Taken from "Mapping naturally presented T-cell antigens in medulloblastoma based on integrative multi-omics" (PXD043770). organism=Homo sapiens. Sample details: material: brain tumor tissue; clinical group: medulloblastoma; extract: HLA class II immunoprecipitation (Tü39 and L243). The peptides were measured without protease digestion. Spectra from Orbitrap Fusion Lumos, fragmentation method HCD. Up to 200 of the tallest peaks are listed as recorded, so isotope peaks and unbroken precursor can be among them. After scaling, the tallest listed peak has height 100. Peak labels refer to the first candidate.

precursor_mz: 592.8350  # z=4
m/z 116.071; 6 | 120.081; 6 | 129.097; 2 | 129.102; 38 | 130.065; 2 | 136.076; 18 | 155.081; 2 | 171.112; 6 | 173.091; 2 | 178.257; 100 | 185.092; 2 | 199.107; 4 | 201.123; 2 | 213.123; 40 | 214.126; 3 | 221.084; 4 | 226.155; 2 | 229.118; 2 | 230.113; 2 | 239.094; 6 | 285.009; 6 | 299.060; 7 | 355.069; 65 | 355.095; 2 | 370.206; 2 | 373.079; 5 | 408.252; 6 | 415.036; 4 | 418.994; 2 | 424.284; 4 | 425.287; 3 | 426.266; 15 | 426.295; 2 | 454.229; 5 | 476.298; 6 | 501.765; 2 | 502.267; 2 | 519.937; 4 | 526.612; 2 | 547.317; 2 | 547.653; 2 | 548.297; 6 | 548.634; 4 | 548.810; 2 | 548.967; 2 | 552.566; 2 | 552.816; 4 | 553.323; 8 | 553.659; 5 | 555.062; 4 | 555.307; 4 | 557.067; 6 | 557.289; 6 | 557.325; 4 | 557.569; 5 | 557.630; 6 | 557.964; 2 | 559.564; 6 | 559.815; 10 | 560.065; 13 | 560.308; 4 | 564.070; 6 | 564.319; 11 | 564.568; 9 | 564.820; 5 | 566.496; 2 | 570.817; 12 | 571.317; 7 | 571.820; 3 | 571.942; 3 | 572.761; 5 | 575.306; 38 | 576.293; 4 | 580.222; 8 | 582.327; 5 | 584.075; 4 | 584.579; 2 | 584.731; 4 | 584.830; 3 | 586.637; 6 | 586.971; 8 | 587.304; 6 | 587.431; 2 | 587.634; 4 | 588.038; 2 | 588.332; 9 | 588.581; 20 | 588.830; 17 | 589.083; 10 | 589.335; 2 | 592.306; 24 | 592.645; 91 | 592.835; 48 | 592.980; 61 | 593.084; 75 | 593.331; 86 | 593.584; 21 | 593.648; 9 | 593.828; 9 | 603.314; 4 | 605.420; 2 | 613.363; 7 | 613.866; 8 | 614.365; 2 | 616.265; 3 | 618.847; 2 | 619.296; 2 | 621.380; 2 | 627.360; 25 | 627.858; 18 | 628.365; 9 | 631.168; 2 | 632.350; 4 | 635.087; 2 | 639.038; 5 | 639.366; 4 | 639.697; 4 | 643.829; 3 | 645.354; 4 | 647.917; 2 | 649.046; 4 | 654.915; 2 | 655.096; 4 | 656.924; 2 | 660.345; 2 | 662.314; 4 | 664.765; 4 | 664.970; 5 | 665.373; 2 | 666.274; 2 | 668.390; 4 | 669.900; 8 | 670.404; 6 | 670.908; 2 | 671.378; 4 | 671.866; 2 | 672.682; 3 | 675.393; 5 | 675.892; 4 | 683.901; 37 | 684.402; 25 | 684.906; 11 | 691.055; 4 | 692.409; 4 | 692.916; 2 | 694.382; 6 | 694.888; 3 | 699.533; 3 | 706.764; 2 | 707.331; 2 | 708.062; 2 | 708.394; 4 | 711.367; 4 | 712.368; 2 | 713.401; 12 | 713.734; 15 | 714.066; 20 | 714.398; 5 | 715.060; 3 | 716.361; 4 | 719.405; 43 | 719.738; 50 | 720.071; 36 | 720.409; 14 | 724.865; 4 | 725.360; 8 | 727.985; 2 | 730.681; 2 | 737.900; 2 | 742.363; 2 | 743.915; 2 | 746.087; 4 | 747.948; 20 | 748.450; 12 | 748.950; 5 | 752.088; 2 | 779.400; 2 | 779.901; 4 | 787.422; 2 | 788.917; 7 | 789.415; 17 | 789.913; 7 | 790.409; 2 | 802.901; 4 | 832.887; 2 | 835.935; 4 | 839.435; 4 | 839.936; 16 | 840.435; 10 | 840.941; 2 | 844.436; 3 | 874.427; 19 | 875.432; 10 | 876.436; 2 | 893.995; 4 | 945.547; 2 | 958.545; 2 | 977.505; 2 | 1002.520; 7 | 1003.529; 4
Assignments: 116.071 = y_1 +P, 213.123 = y_2 +P, 454.229 = y_5 +PGS, 582.327 = y_6 +K, 711.367 = y_7 +E, 874.427 = y_8 +Y, 1002.520 = y_9 +K, 501.765 = y_9++, 570.817 = b_10++, 627.360 = b_11++ +I, 683.901 = b_12++ +I, 747.948 = b_13++ +K, 553.323 = b_14+++ +Y, 893.995 = b_15++ +E, 639.038 = b_16+++ +K, 671.378 = b_17+++ +P, 719.405 = b_19+++ +GS, 564.319 = y_6-H2O, 618.847 = b_11-NH3++, 675.393 = b_12-NH3++, 588.332 = parent-H2O++++, 588.581 = parent-NH3++++, 592.835 = parent++++, 370.206 = int. KPGS, 136.076 = immonium Y, 214.126 = y_2 13C, 502.267 = y_9++ 13C, 553.659 = b_14+++ 13C, 571.317 = b_10++ 13C, 571.820 = b_10++ 13C2, 588.830 = parent-NH3++++ 13C, 589.083 = parent-NH3++++ 13C2, 589.335 = parent-NH3++++ 13C3, 593.084 = parent++++ 13C, 593.331 = parent++++ 13C2, 593.584 = parent++++ 13C3, 627.858 = b_11++ 13C, 628.365 = b_11++ 13C2, 675.892 = b_12-NH3++ 13C, 684.402 = b_12++ 13C, 684.906 = b_12++ 13C2, 712.368 = y_7 13C, 719.738 = b_19+++ 13C, 720.071 = b_19+++ 13C2, 720.409 = b_19+++ 13C3, 748.450 = b_13++ 13C, 748.950 = b_13++ 13C2, 875.432 = y_8 13C, 876.436 = y_8 13C2, 1003.529 = y_9 13C
ID: QPPRARITGYIIKYEKPGSPP
Est. probability: 0.99
Modifications: none | Formula: C109H174N30O29 | Calculated monoisotopic mass: 2367.3063 Da | Intensity explained: 43% | Cleavages seen: 10 of 20 | Protein's organism: Homo sapiens | Neutral mass: 2367.311 Da | Residues the ladder does not order: Q1-Y10, G18-S19